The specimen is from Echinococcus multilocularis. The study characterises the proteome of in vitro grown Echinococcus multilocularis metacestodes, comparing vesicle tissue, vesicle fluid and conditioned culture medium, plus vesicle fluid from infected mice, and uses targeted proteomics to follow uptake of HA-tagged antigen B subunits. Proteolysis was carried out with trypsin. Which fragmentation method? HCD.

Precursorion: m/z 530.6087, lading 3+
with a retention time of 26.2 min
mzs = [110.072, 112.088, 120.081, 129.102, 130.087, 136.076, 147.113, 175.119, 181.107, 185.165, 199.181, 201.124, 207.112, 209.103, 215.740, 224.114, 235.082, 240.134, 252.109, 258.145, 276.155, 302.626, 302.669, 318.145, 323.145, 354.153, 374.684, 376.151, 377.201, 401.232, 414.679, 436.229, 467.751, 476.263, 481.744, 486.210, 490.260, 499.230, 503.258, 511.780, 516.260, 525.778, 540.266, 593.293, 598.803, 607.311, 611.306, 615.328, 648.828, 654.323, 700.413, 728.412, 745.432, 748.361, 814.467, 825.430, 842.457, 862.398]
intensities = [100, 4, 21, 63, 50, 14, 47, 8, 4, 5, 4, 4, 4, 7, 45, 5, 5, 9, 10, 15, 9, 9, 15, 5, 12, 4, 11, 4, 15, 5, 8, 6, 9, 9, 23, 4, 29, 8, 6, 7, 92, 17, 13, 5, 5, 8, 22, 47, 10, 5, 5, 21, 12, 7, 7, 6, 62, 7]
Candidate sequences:
1. RMIDVLNHAYTEK (0.99)
Molecular formula: C69H112N20O21S
Monoisotopic mass: 1588.8032 Da
Precursor error: +0.7 ppm
Share of listed intensity explained: 79%
Bonds covered: 10 of 12
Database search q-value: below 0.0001
Protein match: GDP-L-fucose synthase (EmuJ_000476900, A0A068Y5G1)
Observed mass: 1588.804 Da
Residues whose order the peaks leave open: R1-I3
Fragment annotation: 147.113 y1, 276.155 y2, 377.201 y3, 540.266 y4, 611.306 y5, 748.361 y6, 374.684 y6++, 862.398 y7, 401.232 b3, 516.260 b4, 615.328 b5, 728.412 b6, 842.457 b7, 490.260 b8++, 525.778 b9++, 607.311 b10++, 129.102 y1-H2O, 130.087 y1-NH3, 258.145 y2-H2O, 593.293 y5-H2O, 499.230 b4-NH3, 825.430 b7-NH3, 481.744 b8-NH3++, 598.803 b10-NH3++, 648.828 b11-H2O++, 700.413 a6, 181.107 int(HA-CO), 209.103 int(HA), 224.114 int(NH-CO), 252.109 int(NH), 323.145 int(NHA), 436.229 int(LNHA), 486.210 int(NHAY), 110.072 imm H, 112.088 imm R-NH3, 136.076 imm Y